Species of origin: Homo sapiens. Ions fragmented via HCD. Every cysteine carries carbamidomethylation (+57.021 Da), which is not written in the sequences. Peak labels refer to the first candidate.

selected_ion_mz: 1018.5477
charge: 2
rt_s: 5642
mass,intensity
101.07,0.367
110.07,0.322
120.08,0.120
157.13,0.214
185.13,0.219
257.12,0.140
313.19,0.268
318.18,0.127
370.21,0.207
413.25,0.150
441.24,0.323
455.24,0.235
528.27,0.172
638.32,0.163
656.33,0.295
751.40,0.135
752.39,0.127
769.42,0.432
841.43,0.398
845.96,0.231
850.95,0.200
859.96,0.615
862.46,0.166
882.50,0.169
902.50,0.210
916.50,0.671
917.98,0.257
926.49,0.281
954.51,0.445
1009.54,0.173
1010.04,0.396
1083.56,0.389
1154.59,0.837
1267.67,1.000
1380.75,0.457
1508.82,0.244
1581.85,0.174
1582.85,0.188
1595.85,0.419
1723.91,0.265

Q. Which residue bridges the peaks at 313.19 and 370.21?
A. Gap of 57.02 observed, consistent with residue mass 57.02 for glycine (G).

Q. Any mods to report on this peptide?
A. No modification to report.

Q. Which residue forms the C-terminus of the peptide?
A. Tryptophan (W).

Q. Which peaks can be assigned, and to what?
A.
* 318.18 = y2 +LW
* 455.24 = y3 +H
* 841.43 = y6 +RET
* 954.51 = y7 +I
* 1083.56 = y8 +E
* 1154.59 = y9 +A
* 1267.67 = y10 +I
* 1380.75 = y11 +I
* 1508.82 = y12 +Q
* 1595.85 = y13 +S
* 1723.91 = y15 +GA
* 862.46 = y15++
* 926.49 = y16++ +Q
* 185.13 = b2 +AL
* 313.19 = b3 +Q
* 370.21 = b4 +G
* 441.24 = b5 +A
* 528.27 = b6 +S
* 656.33 = b7 +Q
* 769.42 = b8 +I
* 882.50 = b9 +I
* 1581.85 = b15
* 859.96 = b16++ +H
* 916.50 = b17++ +L
* 917.98 = y16-NH3++
* 638.32 = b7-H2O
* 751.40 = b8-H2O
* 752.39 = b8-NH3
* 850.95 = b16-H2O++
* 157.13 = a2
* 413.25 = a5
* 1009.54 = precursor-H2O++
* 1010.04 = precursor-NH3++
* 257.12 = internal QGA
* 101.07 = imm. Q
* 110.07 = imm. H
* 1582.85 = b15 isotope

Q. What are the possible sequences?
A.
1) ALQGASQIIAEIRETHLW	99%

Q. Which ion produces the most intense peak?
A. At m/z 1267.67: y10, corresponding to the last 10 residues (IAEIRETHLW), charge 1+.

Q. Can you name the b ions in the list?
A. b2, b3, b4, b5, b6, b7, b8, b9, b15, b16 and b17.